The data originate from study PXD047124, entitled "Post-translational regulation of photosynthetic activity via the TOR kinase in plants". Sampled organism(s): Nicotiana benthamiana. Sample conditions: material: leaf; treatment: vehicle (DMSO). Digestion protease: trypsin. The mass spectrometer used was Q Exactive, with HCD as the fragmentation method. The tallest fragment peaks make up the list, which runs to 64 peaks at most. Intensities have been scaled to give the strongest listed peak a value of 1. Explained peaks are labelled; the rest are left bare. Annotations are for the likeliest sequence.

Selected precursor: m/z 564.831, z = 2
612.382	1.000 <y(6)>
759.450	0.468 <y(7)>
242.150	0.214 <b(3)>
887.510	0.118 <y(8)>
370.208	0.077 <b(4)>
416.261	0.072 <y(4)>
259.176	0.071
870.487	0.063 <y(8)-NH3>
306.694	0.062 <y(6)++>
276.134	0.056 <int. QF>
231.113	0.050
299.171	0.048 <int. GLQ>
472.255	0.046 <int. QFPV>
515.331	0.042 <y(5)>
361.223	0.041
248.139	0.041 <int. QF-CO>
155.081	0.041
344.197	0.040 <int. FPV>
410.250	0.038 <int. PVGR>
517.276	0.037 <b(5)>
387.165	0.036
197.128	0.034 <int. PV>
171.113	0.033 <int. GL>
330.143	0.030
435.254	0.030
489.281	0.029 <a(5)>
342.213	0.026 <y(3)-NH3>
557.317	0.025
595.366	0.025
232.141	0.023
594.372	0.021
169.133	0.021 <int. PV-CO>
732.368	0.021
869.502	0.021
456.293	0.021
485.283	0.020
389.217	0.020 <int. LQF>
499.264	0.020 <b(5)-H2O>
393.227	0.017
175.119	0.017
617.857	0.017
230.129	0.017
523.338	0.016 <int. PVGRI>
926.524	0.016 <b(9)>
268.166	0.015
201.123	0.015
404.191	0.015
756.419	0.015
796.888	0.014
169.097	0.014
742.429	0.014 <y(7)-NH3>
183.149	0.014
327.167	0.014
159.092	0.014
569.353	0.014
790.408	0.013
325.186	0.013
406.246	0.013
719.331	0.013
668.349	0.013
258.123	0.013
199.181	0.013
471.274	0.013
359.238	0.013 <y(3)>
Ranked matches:
1. AGLQFPVGRIA (confidence 99%)
Modified residues: none
Molecular formula: C52H85N15O13
Theoretical neutral mass: 1127.6451 Da
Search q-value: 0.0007
Neutral mass: 1127.647 Da
Specificity: one end was not made by the enzyme